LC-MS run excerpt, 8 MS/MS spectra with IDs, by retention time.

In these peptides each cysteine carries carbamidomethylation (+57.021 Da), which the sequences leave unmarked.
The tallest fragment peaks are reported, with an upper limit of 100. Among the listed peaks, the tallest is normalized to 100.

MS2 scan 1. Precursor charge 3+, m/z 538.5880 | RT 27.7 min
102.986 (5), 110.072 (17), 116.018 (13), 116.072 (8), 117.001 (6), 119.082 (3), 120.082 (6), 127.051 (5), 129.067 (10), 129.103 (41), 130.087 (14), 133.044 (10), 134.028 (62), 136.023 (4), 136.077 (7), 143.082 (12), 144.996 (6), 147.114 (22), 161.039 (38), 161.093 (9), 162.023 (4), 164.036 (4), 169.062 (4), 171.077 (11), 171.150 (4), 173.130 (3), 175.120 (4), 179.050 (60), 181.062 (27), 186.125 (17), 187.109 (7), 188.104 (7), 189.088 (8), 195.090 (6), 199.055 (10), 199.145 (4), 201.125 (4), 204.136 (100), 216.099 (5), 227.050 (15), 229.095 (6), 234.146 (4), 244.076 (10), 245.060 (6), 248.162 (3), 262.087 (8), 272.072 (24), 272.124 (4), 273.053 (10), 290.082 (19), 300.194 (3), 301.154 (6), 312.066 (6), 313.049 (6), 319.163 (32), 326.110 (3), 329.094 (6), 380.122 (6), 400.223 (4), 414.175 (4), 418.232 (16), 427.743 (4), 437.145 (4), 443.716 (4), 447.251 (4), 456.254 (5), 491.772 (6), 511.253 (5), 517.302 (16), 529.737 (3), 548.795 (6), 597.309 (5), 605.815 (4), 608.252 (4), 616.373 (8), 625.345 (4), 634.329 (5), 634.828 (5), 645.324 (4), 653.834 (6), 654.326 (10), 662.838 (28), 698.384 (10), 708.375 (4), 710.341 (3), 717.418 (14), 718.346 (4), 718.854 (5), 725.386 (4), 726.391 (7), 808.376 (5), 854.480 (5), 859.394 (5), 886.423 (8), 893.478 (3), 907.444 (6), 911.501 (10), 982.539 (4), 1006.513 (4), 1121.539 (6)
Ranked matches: {"CQ(deam)GGNNAGHTVVVDGK": 0.99}
Calculated monoisotopic mass: 1612.7264 Da | Protein's organism: Homo sapiens | Observed mass: 1612.742 Da
Peaks accounted for: 147.114 y1; 204.136 y2; 319.163 y3; 418.232 y4; 517.302 y5; 616.373 y6; 717.418 y7; 854.480 y8; 427.743 y8^2; 911.501 y9; 456.254 y9^2; 982.539 y10; 491.772 y10^2; 548.795 y11^2; 605.815 y12^2; 634.329 y13^2; 662.838 y14^2; 290.082 b2; 129.103 y1-H2O; 130.087 y1-NH3; 186.125 y2-H2O; 187.109 y2-NH3; 301.154 y3-H2O; 400.223 y4-H2O; 447.251 y9-H2O^2; 597.309 y12-NH3^2; 653.834 y14-H2O^2; 654.326 y14-NH3^2; 718.854 y15-NH3^2; 272.072 b2-H2O; 273.053 b2-NH3; 329.094 b3-H2O; 133.044 a1; 262.087 a2; 129.067 internal-AG; 171.150 internal-VV-CO; 173.130 internal-TV-CO; 195.090 internal-GH; 199.145 internal-VV; 201.125 internal-TV; 229.095 internal-NN; 272.124 internal-VDG; 300.194 internal-TVV; 110.072 immonium H; 634.828 y13^2 M+1

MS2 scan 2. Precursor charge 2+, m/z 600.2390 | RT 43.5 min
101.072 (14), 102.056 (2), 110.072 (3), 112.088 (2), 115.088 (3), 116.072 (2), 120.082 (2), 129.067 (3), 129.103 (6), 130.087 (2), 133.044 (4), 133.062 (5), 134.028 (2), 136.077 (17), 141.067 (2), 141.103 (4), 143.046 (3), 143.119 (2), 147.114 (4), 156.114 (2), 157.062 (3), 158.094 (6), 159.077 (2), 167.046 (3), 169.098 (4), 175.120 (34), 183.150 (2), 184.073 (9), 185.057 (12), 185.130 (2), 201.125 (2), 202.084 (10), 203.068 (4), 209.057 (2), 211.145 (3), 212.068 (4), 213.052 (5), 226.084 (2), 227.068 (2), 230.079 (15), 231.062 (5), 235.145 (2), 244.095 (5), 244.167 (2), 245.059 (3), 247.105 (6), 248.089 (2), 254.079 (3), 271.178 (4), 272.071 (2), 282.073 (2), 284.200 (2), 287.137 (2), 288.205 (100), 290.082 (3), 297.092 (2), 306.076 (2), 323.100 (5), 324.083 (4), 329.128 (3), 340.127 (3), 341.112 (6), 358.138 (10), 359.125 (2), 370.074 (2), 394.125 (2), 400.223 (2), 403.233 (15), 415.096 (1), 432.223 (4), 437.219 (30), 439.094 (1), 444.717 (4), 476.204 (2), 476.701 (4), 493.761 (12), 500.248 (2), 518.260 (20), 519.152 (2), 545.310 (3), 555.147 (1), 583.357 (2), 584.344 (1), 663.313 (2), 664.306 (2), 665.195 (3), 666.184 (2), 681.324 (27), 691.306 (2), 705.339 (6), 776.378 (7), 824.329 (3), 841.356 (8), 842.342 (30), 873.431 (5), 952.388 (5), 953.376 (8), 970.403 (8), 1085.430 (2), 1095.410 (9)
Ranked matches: {"NDQ(deam)CYDDIR": 0.99}
Calculated monoisotopic mass: 1198.4561 Da | Protein's organism: Homo sapiens | Observed mass: 1198.463 Da
Peaks accounted for: 175.120 y1; 288.205 y2; 403.233 y3; 518.260 y4; 681.324 y5; 841.356 y6; 970.403 y7; 1085.430 y8; 230.079 b2; 359.125 b3; 519.152 b4; 158.094 y1-NH3; 271.178 y2-NH3; 500.248 y4-H2O; 663.313 y5-H2O; 824.329 y6-NH3; 952.388 y7-H2O; 953.376 y7-NH3; 476.701 y7-H2O^2; 212.068 b2-H2O; 213.052 b2-NH3; 341.112 b3-H2O; 665.195 b5-NH3; 202.084 a2; 203.068 internal-DD-CO; 231.062 internal-DD; 290.082 internal-Q(deam)C; 394.125 internal-YDD; 112.088 immonium R-NH3; 133.044 immonium C(cam); 136.077 immonium Y

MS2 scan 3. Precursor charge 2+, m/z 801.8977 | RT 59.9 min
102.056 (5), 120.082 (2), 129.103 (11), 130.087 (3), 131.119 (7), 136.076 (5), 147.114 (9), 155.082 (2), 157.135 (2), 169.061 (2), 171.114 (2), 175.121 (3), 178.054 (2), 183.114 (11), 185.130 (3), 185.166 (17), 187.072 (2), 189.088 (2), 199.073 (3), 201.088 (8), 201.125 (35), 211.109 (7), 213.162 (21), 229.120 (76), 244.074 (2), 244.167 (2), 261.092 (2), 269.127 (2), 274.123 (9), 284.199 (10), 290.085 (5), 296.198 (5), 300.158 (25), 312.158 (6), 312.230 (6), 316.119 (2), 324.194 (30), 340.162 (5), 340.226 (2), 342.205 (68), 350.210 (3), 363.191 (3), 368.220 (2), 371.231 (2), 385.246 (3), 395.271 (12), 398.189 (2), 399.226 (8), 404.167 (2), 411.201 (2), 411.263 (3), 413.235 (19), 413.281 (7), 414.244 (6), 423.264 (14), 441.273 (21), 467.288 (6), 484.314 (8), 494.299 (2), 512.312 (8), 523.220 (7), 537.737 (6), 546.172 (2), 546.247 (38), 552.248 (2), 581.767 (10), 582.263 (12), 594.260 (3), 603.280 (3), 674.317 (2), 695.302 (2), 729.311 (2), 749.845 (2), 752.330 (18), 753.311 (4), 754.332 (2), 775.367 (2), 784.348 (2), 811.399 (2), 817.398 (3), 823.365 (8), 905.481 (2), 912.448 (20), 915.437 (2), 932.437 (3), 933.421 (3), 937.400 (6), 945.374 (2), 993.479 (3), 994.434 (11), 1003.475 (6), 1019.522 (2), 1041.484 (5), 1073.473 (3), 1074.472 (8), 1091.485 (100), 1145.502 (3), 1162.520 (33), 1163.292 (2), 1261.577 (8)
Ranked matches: {"Q(deam)VLVAPGNAGTACSEK": 0.99}
Calculated monoisotopic mass: 1601.7719 Da | Protein's organism: Homo sapiens | Observed mass: 1601.781 Da
Peaks accounted for: 147.114 y1; 363.191 y3; 523.220 y4; 594.260 y5; 695.302 y6; 752.330 y7; 823.365 y8; 937.400 y9; 994.434 y10; 1091.485 y11; 546.247 y11^2; 1162.520 y12; 581.767 y12^2; 229.120 b2; 342.205 b3; 441.273 b4; 512.312 b5; 129.103 y1-H2O; 130.087 y1-NH3; 1073.473 y11-H2O; 537.737 y11-NH3^2; 1145.502 y12-NH3; 211.109 b2-H2O; 324.194 b3-H2O; 423.264 b4-H2O; 494.299 b5-H2O; 102.056 a1; 201.125 a2; 413.281 a4; 484.314 a5; 155.082 internal-PG; 171.114 internal-VA; 185.166 internal-VL-CO; 213.162 internal-VL; 269.127 internal-PGN; 284.199 internal-LVA; 312.230 internal-VLV; 340.162 internal-APGN

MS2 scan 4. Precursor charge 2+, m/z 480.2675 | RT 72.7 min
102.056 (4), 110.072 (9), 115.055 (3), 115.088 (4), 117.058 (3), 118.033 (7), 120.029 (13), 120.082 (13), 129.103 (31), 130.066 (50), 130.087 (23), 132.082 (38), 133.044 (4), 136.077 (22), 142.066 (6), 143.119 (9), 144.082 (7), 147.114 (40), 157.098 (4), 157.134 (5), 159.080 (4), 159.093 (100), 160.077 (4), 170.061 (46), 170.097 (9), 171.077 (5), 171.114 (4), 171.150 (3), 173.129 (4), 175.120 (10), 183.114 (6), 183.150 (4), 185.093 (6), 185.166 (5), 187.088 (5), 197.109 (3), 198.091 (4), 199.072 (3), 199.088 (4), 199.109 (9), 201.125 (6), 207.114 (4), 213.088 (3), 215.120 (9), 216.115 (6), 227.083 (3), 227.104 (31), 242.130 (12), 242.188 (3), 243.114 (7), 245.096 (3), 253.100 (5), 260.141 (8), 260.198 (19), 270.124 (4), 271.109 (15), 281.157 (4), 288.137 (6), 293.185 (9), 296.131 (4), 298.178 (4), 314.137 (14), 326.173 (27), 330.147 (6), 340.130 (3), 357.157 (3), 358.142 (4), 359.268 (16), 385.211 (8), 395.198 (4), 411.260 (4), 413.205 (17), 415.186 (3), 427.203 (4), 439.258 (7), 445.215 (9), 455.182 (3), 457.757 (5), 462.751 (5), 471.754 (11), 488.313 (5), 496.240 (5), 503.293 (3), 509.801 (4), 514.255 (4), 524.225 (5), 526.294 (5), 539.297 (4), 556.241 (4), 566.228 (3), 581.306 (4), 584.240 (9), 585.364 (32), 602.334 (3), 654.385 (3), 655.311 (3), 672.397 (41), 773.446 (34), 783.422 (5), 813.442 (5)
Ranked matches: {"WTSPQ(deam)VIK": 0.99}
Calculated monoisotopic mass: 958.5124 Da | Protein's organism: Homo sapiens | Observed mass: 958.520 Da
Peaks accounted for: 147.114 y1; 260.198 y2; 359.268 y3; 488.313 y4; 585.364 y5; 293.185 y5^2; 672.397 y6; 773.446 y7; 288.137 b2; 129.103 y1-H2O; 130.087 y1-NH3; 242.188 y2-H2O; 654.385 y6-H2O; 270.124 b2-H2O; 357.157 b3-H2O; 584.240 b5-NH3; 260.141 a2; 471.754 precursor-NH3^2; 314.137 internal-SPQ(deam); 326.173 internal-PQ(deam)V; 413.205 internal-SPQ(deam)V; 415.186 internal-TSPQ(deam); 439.258 internal-PQ(deam)VI; 159.093 immonium W

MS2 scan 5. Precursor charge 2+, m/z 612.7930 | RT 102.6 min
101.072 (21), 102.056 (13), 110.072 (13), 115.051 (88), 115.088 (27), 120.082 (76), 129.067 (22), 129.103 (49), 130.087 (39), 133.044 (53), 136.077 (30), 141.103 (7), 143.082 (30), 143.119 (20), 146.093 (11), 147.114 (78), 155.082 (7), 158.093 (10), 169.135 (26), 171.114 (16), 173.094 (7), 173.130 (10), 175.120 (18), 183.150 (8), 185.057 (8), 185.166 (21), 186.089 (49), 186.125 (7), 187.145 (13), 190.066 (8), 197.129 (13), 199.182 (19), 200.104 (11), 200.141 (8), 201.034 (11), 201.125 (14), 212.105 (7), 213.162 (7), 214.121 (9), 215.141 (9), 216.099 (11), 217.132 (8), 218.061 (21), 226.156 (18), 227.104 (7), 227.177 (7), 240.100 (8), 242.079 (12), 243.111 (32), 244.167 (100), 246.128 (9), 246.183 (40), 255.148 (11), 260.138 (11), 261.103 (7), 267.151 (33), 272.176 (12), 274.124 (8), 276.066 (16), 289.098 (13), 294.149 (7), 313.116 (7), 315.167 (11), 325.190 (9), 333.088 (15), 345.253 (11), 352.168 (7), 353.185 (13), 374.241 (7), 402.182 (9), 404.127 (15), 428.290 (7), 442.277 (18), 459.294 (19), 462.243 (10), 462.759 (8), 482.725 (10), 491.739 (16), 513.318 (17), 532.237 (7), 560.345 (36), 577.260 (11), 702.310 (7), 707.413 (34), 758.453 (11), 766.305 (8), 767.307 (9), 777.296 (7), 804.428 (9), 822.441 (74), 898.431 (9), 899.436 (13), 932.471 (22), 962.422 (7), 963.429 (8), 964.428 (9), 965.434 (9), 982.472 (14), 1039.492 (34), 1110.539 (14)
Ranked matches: {"(carb)-AAGCDFTNVVK": 0.99}
Calculated monoisotopic mass: 1223.5605 Da | Protein's organism: Homo sapiens | Observed mass: 1223.571 Da
Peaks accounted for: 147.114 y1; 246.183 y2; 345.253 y3; 459.294 y4; 560.345 y5; 707.413 y6; 822.441 y7; 982.472 y8; 491.739 y8^2; 1039.492 y9; 1110.539 y10; 115.051 b1; 186.089 b2; 243.111 b3; 129.103 y1-H2O; 130.087 y1-NH3; 804.428 y7-H2O; 158.093 a2; 289.098 internal-AGC; 315.167 internal-TNV; 333.088 internal-GCD; 404.127 internal-AGCD; 120.082 immonium F; 133.044 immonium C(cam)

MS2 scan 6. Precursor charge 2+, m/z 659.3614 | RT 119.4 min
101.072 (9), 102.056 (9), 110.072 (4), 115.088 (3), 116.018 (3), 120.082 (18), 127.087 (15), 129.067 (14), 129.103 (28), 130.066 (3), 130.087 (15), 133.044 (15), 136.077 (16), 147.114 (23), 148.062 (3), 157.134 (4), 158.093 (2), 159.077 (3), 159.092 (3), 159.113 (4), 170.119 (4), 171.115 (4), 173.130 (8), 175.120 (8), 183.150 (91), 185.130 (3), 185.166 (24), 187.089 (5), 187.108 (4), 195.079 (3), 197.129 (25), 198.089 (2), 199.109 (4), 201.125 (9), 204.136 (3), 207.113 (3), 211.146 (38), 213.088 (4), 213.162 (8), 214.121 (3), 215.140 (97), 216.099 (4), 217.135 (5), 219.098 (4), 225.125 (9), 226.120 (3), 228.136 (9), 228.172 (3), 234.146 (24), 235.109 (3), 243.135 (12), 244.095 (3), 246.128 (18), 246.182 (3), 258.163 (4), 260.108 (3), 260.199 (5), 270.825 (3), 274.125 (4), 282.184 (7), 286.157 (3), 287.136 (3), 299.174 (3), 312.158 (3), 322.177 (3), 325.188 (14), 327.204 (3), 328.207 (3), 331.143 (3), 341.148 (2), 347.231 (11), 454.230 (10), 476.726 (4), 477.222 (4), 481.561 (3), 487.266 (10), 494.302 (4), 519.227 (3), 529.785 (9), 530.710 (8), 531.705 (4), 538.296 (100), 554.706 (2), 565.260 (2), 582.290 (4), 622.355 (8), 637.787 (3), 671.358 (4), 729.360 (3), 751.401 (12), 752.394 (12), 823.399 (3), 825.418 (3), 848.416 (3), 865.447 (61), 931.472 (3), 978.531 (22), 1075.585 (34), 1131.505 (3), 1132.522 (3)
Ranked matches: {"Q(deam)IPLNEQFLSK": 0.99}
Calculated monoisotopic mass: 1316.6976 Da | Protein's organism: Homo sapiens | Observed mass: 1316.708 Da
Peaks accounted for: 147.114 y1; 234.146 y2; 347.231 y3; 494.302 y4; 622.355 y5; 751.401 y6; 865.447 y7; 978.531 y8; 1075.585 y9; 538.296 y9^2; 243.135 b2; 129.103 y1-H2O; 130.087 y1-NH3; 848.416 y7-NH3; 529.785 y9-NH3^2; 225.125 b2-H2O; 322.177 b3-H2O; 102.056 a1; 215.140 a2; 173.130 internal-LS-CO; 183.150 internal-IP-CO; 201.125 internal-LS; 211.146 internal-IP; 216.099 internal-NE-CO; 228.136 internal-LN; 244.095 internal-NE; 325.188 internal-PLN; 454.230 internal-PLNE; 582.290 internal-PLNEQ; 729.360 internal-PLNEQF; 101.072 immonium Q; 120.082 immonium F

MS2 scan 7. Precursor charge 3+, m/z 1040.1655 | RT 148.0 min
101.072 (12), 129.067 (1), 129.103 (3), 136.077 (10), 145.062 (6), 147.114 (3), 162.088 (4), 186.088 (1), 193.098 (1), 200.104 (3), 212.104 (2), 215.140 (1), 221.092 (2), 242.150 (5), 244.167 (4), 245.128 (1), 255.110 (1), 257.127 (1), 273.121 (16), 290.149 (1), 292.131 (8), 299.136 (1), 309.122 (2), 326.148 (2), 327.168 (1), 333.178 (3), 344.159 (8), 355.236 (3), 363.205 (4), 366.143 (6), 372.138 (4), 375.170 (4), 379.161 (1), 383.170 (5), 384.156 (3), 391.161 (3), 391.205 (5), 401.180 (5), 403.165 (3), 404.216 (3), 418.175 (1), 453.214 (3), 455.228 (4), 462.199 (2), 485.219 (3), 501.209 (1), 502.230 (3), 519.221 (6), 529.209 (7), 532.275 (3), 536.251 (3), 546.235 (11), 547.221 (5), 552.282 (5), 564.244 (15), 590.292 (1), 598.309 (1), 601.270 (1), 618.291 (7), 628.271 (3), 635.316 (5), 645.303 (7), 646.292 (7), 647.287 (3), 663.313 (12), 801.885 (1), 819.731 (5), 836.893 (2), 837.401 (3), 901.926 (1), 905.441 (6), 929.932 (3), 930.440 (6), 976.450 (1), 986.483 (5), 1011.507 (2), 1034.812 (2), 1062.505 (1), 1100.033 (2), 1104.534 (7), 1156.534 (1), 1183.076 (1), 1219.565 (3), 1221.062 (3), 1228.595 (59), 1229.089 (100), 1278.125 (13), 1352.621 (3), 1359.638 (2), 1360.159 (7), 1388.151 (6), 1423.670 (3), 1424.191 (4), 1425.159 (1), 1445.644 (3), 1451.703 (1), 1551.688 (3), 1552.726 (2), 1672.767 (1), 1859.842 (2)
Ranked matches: {"SGQAGYVPCNILGEARPEDAGAPFEQAGQ(deam)K": 0.98}
Calculated monoisotopic mass: 3117.4462 Da | Protein's organism: Homo sapiens | Observed mass: 3117.475 Da
Peaks accounted for: 147.114 y1; 333.178 y3; 404.216 y4; 532.275 y5; 905.441 y8; 453.214 y8^2; 1104.534 y11; 1219.565 y12; 1445.644 y14; 1672.767 y16; 836.893 y16^2; 929.932 y18^2; 986.483 y19^2; 1100.033 y21^2; 1228.595 y23^2; 1278.125 y24^2; 1359.638 y25^2; 1388.151 y26^2; 1423.670 y27^2; 145.062 b2; 273.121 b3; 344.159 b4; 401.180 b5; 564.244 b6; 663.313 b7; 837.401 b16^2; 129.103 y1-H2O; 601.270 y12-H2O^2; 255.110 b3-H2O; 326.148 b4-H2O; 383.170 b5-H2O; 384.156 b5-NH3; 546.235 b6-H2O; 547.221 b6-NH3; 645.303 b7-H2O; 646.292 b7-NH3; 1221.062 b24-NH3^2; 245.128 a3; 536.251 a6; 635.316 a7; 129.067 internal-AG; 186.088 internal-GQ; 193.098 internal-GY-CO; 200.104 internal-QA; 221.092 internal-GY; 257.127 internal-GQA; 292.131 internal-AGY; 372.138 internal-PCN; 485.219 internal-PCNI; 502.230 internal-PFEQ; 101.072 immonium Q; 136.077 immonium Y; 930.440 y18^2 M+1; 1229.089 y23^2 M+1

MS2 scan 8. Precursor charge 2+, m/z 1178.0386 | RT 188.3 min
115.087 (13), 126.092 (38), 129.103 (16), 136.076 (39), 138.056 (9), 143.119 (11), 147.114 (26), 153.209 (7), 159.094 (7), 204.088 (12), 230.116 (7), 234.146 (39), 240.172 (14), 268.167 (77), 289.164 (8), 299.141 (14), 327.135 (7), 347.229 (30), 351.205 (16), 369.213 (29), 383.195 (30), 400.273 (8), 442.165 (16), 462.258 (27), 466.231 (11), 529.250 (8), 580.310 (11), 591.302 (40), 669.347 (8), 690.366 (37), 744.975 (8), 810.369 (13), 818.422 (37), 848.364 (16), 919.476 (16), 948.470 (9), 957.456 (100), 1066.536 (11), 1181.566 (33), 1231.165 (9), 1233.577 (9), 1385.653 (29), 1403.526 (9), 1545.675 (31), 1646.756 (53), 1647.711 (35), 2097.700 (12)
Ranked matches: {"YYDPK(ac)TCGFDFTGAVEDISK": 0.95}
Calculated monoisotopic mass: 2354.0413 Da | Protein's organism: Homo sapiens | Observed mass: 2354.063 Da
Peaks accounted for: 147.114 y1; 234.146 y2; 347.229 y3; 462.258 y4; 591.302 y5; 690.366 y6; 818.422 y8; 919.476 y9; 1066.536 y10; 1181.566 y11; 1385.653 y13; 1545.675 y14; 1646.756 y15; 957.456 y17^2; 327.135 b2; 442.165 b3; 810.369 b6; 129.103 y1-H2O; 1647.711 b14-H2O; 299.141 a2; 230.116 internal-TGA; 240.172 internal-PK(ac)-CO; 268.167 internal-PK(ac); 351.205 internal-PK(ac)T-H2O; 369.213 internal-PK(ac)T; 383.195 internal-DPK(ac); 126.092 immonium K(ac)-NH3; 136.076 immonium Y; 143.119 immonium K(ac)

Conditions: organism=Homo sapiens. Sample conditions: method: Q Exactive, LC-MS/MS. Digestion of the proteins employed trypsin. Fragmentation by HCD.